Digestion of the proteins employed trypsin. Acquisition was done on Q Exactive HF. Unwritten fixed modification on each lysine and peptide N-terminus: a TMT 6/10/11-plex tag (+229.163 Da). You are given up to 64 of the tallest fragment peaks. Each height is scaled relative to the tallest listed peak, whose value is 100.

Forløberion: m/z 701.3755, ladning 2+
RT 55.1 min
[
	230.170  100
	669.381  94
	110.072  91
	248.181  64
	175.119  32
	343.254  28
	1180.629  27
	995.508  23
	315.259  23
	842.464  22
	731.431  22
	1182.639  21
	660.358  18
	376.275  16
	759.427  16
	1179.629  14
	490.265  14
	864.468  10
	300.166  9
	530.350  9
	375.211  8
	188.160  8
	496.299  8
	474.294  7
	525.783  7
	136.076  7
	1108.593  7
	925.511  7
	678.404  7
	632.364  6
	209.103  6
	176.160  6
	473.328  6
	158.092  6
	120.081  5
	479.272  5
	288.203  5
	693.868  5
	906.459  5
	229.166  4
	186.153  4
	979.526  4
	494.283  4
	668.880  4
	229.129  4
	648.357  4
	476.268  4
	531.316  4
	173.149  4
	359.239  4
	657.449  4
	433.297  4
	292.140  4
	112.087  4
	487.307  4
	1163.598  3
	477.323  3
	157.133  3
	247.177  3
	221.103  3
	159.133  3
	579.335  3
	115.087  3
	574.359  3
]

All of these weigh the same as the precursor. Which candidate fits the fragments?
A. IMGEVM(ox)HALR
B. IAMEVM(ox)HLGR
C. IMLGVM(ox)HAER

A (IMGEVM(ox)HALR). Totals of matched b and y ions: 10 for A, 2 for B and 3 for C.

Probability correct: 99%
Explained peaks: 175.119 [y1], 288.203 [y2], 359.239 [y3], 496.299 [y4], 343.254 [b1], 474.294 [b2], 531.316 [b3], 660.358 [b4], 759.427 [b5], 906.459 [b6], 158.092 [y1-NH3], 479.272 [y4-NH3], 579.335 [y5-CH4SO], 678.404 [y6-CH4SO], 864.468 [y8-CH4SO], 995.508 [y9-CH4SO], 842.464 [b6-CH4SO], 979.526 [b7-CH4SO], 315.259 [a1], 632.364 [a4], 731.431 [a5], 669.381 [p-CH4SO^2], 110.072 [imm(H)], 112.087 [imm(R-NH3)], 230.170 [tag ion]